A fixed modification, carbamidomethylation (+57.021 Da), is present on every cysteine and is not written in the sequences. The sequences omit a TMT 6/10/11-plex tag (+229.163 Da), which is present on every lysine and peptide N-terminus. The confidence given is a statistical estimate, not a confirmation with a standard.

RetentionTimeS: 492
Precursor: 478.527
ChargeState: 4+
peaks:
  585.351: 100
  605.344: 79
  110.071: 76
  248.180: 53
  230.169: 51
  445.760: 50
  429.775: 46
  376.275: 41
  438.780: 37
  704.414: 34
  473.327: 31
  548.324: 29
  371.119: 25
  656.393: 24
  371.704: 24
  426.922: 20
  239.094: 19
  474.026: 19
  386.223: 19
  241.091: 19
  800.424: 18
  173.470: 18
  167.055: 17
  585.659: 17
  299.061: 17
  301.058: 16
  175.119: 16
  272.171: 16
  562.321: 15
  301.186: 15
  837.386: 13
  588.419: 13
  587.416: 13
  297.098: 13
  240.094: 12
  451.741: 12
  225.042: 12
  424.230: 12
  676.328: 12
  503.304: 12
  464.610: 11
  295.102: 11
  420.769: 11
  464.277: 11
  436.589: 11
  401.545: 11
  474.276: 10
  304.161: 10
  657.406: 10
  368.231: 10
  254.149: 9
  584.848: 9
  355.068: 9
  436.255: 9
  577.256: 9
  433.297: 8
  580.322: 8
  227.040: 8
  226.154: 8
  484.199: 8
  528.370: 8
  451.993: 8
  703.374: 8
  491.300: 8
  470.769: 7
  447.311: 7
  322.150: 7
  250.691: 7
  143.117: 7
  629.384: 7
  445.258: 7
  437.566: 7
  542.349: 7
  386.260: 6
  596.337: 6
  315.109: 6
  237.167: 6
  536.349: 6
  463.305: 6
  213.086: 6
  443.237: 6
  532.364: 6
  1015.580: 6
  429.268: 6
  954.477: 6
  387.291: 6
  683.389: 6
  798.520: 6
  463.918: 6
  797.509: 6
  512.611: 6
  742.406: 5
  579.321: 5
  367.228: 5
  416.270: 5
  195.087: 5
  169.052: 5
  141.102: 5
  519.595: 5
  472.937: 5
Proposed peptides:
#1 VSSPKPDHGGDK (almost certain)
Modified residues: only the fixed ones
Molecular formula: C75[13C]12H142N19[15N]3O25
From protein: Calcineurin-like phosphoesterase domain-containing protein (CTHT_0030330, G0S3R3)
Annotation:
imm H	110.071
cleaved tag	230.169
y5²⁺	371.704
y1	376.275
b2	416.270
b8³⁺	436.255
b8³⁺ isotope	436.589
prec-H2O⁴⁺	474.026
b10³⁺	474.276
y2	491.300
b3	503.304
b11³⁺	512.611
internal-SPK	542.349
y3	548.324
b7²⁺	585.351
y4	605.344
internal-SSPK	629.384
y5	742.406
y7	954.477

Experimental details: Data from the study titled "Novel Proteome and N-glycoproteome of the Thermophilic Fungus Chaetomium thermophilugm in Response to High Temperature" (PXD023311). Species of origin: Thermochaetoides thermophila. Experimental condition: strain: CGMCC 3.17990; material: mycelium; medium: CCM medium; time: 3 days growth; temperature: 30, 50 and 55 °C mixed in one TMT set; fraction: 1. The proteins underwent trypsin digestion. Instrument: Q Exactive Plus (fragmentation by HCD).